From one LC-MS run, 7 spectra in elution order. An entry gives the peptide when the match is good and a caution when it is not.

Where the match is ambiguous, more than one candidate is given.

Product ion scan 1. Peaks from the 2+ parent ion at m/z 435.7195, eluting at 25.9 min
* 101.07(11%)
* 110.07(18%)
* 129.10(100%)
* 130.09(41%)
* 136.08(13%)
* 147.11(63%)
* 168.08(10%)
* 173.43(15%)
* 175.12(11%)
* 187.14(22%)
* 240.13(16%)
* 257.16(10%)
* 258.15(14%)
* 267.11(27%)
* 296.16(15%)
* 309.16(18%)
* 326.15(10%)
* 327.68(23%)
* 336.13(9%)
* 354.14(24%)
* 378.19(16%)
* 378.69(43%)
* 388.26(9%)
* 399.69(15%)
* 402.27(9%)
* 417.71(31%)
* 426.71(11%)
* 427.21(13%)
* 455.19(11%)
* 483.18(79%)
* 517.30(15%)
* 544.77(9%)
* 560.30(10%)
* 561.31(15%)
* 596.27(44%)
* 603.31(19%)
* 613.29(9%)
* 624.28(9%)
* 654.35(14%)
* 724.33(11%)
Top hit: SEHELAGK
Assignment confidence: weak, 45%
Alternative assignments: SHEELAGK [very weak, 5%]; other [weak, 50%]
These differ by one swap of neighbours.
Observed mass: 869.424 Da
Annotated peaks under the best match: 147.11 is y1, 388.26 is y4, 517.30 is y5, 654.35 is y6, 327.68 is y6^2, 354.14 is b3, 483.18 is b4, 596.27 is b5, 724.33 is b7, 129.10 is y1-18, 130.09 is y1-17, 257.16 is y3-18, 258.15 is y3-17, 336.13 is b3-18, 326.15 is a3, 455.19 is a4, 426.71 is precursor-18^2, 427.21 is precursor-17^2, 267.11 is internal EH, 110.07 is Imm-H

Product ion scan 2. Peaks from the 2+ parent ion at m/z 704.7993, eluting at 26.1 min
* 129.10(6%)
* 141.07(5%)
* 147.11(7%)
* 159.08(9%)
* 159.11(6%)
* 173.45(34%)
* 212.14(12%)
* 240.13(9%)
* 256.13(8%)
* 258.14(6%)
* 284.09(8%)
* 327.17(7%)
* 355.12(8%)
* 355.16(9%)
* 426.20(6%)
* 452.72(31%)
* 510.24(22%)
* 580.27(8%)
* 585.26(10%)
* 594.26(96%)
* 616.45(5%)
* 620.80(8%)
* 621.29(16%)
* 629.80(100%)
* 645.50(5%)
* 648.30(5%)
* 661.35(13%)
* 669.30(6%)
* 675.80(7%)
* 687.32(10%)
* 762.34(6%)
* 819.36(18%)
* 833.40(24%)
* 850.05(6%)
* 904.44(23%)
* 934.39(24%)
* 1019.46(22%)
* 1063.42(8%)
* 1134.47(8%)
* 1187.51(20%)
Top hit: unknown
Observed mass: 1407.584 Da

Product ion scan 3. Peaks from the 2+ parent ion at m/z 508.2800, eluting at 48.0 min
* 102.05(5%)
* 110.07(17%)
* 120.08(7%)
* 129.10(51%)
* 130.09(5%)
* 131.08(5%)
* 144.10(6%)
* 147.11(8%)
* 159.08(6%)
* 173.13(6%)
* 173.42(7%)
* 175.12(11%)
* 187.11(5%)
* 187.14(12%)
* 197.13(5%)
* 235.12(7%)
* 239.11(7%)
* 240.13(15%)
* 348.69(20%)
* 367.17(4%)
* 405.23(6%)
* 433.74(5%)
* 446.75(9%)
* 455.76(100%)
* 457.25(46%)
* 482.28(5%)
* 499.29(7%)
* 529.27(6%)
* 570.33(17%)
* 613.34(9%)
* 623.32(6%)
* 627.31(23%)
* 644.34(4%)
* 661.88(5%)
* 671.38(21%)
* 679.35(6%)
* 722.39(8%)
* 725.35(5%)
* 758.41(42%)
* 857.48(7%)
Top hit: GTVSTLPNAR
Assignment confidence: very strong, 99%
Calculated monoisotopic mass: 1014.5458 Da
Protein's organism: [Clostridium] asparagiforme
Observed mass: 1014.545 Da
Annotated peaks: 175.12 is y1, 457.25 is y4, 570.33 is y5, 671.38 is y6, 758.41 is y7, 857.48 is y8, 159.08 is b2, 240.13 is b3-18, 131.08 is a2

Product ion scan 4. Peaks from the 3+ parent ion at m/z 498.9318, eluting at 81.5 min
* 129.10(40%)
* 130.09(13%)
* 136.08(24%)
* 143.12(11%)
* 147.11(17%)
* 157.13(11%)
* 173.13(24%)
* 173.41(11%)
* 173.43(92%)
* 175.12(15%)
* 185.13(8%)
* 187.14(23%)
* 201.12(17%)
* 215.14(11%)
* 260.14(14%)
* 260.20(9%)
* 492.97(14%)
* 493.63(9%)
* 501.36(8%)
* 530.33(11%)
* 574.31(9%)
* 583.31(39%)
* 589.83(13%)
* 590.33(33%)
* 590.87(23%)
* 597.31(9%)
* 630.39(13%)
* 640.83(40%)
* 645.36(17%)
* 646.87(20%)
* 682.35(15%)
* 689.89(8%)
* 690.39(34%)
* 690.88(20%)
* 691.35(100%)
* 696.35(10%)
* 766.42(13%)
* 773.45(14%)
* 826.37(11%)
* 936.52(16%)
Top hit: ITDAGTYKDLLER
Assignment confidence: very strong, 99%
Calculated monoisotopic mass: 1493.7726 Da
Observed mass: 1493.774 Da
Annotated peaks: 175.12 is y1, 530.33 is y4, 645.36 is y5, 773.45 is y6, 936.52 is y7, 583.31 is y10^2, 640.83 is y11^2, 691.35 is y12^2, 215.14 is b2, 574.31 is y10-18^2, 682.35 is y12-18^2, 187.14 is a2, 136.08 is Imm-Y

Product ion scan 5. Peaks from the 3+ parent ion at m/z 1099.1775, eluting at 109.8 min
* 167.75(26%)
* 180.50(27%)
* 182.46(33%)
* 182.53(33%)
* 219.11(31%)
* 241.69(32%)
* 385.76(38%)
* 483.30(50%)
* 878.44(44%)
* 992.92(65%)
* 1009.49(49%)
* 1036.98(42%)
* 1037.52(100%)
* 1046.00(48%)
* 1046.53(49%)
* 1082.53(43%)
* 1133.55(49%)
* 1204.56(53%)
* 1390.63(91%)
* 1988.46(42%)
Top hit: unassigned
Observed mass: 3294.511 Da

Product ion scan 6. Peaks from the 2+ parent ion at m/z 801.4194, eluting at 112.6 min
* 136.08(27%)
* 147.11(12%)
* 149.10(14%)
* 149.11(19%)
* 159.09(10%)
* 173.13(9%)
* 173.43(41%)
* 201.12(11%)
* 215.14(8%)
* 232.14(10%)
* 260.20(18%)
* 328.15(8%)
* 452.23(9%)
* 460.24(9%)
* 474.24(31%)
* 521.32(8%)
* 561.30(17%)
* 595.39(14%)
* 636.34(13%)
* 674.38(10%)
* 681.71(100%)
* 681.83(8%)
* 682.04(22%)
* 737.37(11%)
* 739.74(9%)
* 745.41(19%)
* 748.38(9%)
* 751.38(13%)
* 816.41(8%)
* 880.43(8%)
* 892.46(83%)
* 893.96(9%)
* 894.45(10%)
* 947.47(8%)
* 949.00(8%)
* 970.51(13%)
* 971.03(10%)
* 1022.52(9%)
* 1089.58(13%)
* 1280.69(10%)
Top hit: unidentified
Observed mass: 1600.824 Da

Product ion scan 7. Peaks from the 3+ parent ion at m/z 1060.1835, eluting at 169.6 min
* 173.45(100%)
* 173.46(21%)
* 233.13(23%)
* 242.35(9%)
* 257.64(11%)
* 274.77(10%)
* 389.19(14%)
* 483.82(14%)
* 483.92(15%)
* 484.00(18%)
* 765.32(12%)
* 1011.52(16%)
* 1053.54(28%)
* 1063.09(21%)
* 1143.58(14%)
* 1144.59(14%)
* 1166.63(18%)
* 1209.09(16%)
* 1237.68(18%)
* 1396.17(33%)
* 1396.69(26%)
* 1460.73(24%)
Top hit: M[+15.9949]LQDM[+15.9949]LEC[+58.0055]PELVHGALAAITETTIDFVK
Assignment confidence: weak, 60%
Alternative assignments: other [weak, 40%]
Observed mass: 3177.529 Da
Annotated peaks: 1053.54 is y9, 1166.63 is y10, 1237.68 is y11, 1063.09 is y20^2, 1143.58 is y21^2, 389.19 is b3, 233.13 is a2

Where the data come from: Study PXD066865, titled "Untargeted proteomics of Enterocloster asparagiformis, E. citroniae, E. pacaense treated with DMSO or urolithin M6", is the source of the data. Study of urolithin metabolism by gut Enterocloster species. Cultures of E. asparagiformis, E. citroniae and E. pacaense were treated with urolithin M6 or DMSO vehicle, and untargeted proteomics was used to find proteins induced by the urolithin, leading to a 10-hydroxy urolithin dehydroxylase operon (uxd). Cleaved with trypsin. Instrument | Orbitrap Fusion.